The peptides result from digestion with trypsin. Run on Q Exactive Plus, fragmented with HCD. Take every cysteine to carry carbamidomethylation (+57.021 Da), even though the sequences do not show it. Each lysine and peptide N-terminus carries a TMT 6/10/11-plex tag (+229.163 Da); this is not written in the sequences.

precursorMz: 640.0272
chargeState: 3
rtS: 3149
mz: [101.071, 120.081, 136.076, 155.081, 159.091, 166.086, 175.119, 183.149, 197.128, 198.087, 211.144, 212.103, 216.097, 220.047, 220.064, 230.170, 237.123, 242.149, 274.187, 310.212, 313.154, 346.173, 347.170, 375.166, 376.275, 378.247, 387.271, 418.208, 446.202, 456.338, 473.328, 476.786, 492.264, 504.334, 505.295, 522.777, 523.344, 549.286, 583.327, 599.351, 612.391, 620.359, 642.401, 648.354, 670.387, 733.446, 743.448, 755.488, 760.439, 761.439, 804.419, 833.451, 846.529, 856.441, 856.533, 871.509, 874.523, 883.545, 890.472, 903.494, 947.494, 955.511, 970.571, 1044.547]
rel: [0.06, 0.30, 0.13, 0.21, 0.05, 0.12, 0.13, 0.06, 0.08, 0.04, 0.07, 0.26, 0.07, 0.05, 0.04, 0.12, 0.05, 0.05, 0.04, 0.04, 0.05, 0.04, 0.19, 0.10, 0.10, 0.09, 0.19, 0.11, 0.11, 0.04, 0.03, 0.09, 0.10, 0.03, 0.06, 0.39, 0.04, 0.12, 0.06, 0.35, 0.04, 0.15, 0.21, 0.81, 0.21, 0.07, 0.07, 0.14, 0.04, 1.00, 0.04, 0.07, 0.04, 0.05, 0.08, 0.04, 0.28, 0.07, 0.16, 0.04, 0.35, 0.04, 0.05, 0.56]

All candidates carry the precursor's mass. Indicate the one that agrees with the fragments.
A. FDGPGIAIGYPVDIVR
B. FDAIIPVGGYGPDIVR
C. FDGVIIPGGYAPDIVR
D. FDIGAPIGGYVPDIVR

Best fit: C
b and y ions that find a matching peak: 5 for A, 5 for B, 15 for C and 5 for D.

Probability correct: 99%
Peaks accounted for:
mz,ion
175.119,y1
274.187,y2
387.271,y3
599.351,y5
670.387,y6
833.451,y7
890.472,y8
947.494,y9
1044.547,y10
522.777,y10^2
492.264,b2
549.286,b3
648.354,b4
761.439,b5
874.523,b6
620.359,a4
733.446,a5
846.529,a6
155.081,internal PG
183.149,internal IP-28
211.144,internal IP
212.103,internal PGG
375.166,internal PGGY
446.202,internal PGGYA
120.081,F immonium
136.076,Y immonium
230.170,whole tag